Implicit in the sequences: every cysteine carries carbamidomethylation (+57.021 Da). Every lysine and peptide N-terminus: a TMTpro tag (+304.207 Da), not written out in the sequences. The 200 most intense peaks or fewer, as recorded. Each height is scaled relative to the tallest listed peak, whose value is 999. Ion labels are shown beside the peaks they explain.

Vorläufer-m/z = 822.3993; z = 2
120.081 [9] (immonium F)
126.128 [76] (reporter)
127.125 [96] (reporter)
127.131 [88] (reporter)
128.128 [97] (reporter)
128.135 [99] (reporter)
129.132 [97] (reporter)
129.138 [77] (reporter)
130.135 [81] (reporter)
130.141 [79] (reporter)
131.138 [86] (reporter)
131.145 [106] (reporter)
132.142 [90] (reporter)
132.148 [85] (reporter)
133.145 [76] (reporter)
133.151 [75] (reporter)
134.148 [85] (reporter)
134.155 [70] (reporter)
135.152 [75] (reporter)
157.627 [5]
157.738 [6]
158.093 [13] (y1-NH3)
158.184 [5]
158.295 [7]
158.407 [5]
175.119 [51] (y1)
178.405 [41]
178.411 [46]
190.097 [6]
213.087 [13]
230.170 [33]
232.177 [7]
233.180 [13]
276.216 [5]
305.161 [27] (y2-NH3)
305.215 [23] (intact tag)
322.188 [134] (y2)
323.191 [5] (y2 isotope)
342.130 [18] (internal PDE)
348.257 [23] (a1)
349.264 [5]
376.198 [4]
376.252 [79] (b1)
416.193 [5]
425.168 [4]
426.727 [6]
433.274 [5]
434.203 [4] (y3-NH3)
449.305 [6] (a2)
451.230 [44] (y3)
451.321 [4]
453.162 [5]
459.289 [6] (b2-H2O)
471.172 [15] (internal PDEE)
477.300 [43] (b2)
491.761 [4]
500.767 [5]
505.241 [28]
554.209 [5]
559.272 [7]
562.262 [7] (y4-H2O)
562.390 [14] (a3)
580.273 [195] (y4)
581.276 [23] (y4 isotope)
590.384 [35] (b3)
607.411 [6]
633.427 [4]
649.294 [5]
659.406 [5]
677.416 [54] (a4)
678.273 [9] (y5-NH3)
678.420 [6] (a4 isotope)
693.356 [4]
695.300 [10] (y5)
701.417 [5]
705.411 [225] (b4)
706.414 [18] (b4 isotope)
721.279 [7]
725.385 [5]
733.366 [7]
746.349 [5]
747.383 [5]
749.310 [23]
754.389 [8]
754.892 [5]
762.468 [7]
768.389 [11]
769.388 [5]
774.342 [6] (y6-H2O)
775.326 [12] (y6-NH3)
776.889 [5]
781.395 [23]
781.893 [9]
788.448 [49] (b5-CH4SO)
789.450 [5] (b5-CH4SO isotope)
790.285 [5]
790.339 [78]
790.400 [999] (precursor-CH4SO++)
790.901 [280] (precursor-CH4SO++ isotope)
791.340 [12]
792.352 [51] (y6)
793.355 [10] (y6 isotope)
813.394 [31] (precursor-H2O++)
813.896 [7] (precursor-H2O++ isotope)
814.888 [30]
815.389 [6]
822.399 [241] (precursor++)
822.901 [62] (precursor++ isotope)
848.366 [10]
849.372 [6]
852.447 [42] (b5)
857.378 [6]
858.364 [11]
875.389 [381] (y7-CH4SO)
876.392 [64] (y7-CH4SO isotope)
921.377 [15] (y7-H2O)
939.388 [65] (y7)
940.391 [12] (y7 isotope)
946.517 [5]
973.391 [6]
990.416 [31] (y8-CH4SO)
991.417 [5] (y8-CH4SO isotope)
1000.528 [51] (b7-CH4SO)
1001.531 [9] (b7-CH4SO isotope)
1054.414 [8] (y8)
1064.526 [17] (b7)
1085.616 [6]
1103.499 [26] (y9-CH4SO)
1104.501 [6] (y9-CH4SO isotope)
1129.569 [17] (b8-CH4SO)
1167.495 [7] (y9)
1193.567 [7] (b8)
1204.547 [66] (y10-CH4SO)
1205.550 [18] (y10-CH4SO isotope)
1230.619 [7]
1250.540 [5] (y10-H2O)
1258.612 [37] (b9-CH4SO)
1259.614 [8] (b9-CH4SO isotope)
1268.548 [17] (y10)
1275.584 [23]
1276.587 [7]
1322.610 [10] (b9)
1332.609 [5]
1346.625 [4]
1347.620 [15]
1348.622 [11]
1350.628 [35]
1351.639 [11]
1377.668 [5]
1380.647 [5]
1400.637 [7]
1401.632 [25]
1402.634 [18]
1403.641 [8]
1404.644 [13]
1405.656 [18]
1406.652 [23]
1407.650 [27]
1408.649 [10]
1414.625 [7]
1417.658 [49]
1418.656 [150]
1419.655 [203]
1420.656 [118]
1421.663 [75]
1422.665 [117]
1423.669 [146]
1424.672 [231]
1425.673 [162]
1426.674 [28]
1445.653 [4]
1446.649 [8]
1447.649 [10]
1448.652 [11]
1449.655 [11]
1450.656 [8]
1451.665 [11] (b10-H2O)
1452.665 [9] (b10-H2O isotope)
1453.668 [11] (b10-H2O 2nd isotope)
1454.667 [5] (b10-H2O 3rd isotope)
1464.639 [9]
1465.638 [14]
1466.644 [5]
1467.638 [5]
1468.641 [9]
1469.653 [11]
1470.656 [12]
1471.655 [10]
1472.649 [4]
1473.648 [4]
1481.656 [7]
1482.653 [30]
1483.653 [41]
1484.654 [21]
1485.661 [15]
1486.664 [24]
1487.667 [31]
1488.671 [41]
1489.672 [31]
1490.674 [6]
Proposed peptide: ATLDM[+15.9949]PDEEFR (99%)
PTMs: oxidation on M5 | Chemical formula: C64[13C]7H111N15[15N]2O25S | Theoretical neutral mass: 1642.7833 Da | Precursor mass error: +0.4 ppm | Matched intensity: 68% | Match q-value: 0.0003 | Protein: UPF0488 protein C8orf33 (C8orf33, Q9H7E9) | Residues: 215-225 | Protein's organism: Homo sapiens | Measured neutral mass: 1642.784 Da | Order taken from the database: none

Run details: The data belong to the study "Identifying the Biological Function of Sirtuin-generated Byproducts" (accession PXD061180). The sample was sourced from Homo sapiens. Protease: trypsin. Spectra were acquired by HCD fragmentation; the instrument was Orbitrap Fusion Lumos.